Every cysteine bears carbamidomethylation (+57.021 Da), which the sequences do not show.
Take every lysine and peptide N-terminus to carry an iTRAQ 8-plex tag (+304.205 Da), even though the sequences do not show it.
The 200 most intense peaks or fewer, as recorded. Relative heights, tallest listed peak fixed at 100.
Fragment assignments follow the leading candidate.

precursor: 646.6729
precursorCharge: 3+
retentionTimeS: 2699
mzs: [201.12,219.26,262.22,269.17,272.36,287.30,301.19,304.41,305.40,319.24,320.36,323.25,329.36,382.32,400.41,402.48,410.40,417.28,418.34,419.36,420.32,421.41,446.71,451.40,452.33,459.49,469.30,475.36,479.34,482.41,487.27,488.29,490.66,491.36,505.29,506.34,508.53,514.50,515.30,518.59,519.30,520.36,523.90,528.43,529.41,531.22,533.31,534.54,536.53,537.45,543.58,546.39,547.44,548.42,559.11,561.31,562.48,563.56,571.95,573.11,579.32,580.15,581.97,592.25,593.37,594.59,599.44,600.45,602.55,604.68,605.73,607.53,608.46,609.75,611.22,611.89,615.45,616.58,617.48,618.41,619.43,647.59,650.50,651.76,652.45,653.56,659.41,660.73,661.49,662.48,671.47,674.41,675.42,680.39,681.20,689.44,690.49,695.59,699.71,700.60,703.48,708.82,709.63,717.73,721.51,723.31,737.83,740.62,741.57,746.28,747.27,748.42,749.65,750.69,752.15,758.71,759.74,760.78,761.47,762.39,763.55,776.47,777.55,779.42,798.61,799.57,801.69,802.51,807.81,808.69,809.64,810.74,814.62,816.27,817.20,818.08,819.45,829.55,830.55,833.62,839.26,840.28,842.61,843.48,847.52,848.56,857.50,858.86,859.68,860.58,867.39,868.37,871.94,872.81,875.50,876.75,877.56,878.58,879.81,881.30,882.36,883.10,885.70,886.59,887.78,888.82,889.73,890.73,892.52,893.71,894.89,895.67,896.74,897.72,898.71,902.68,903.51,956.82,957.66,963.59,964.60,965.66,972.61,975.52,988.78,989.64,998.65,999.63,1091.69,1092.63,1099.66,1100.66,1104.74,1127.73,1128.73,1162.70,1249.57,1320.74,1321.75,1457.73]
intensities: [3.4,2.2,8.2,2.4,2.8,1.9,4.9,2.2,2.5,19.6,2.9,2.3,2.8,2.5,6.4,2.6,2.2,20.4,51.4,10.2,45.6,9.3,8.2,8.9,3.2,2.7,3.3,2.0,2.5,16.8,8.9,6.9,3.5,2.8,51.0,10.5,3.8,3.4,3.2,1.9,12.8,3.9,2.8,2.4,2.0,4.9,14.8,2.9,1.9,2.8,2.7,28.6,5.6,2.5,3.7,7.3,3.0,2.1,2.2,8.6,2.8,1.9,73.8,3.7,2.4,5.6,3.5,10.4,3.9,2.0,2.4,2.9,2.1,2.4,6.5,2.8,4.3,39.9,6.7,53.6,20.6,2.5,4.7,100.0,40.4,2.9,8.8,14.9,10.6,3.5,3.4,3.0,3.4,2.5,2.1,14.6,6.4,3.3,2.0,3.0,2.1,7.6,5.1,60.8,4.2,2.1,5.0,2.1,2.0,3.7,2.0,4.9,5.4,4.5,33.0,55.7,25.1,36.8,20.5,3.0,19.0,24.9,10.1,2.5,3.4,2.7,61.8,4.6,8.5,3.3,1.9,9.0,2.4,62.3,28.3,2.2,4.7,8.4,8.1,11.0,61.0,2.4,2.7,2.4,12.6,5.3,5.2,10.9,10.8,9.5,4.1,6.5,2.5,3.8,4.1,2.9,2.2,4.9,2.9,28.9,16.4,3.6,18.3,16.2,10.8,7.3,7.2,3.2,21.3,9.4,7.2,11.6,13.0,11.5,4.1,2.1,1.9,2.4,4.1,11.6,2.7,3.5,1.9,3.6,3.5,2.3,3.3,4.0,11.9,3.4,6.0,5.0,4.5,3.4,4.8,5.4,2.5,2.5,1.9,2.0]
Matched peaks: y2 at 262.22; y3 at 319.24; b1 or y4 at 418.34; b6^2 at 482.41; y5-18 or b2-18 at 487.27; y5 at 505.29; y5+i at 506.34; b8^2 at 581.97; y6-18 at 600.45; b9-18^2 at 616.58; y6 at 618.41; y6+i at 619.43; b10^2 at 660.73; y7-18 at 671.47; y7 at 689.44; y7+i at 690.49; y14^2 or b11^2 at 717.73; b12-18^2 or y15-18^2 at 752.15; y15^2 or b12^2 at 760.78; b4 at 763.55; y8 at 776.47; y8+i at 777.55; b13-18^2 at 801.69; b13^2 at 810.74; b14^2 at 839.26; y9 at 847.52; y9+i at 848.56; b5 at 892.52; b5+i at 893.71; b6 at 963.59; b6+i at 964.60; y10 at 975.52; b7 at 1091.69; b7+i at 1092.63; b8 at 1162.70; b9 at 1249.57; b10 at 1320.74; b10+i at 1321.75
Suggested sequence: LSEEEAQASAISVGSR (99%)
PTMs: only the fixed ones | Monoisotopic mass: 1937.0009 Da | Mass error: -2.1 ppm | Bond coverage: 10 of 15 | Measured neutral mass: 1936.997 Da

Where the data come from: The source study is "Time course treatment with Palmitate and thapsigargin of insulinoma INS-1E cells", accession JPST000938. Sample species: Rattus rattus. Sample conditions: material: INS-1E insulinoma cells; strain: INS-1E. Digestion protease: trypsin. For these measurements the instrument was LTQ Orbitrap Velos and fragmentation was done by CID. Fragment masses are of low resolution, good to about 0.5 m/z.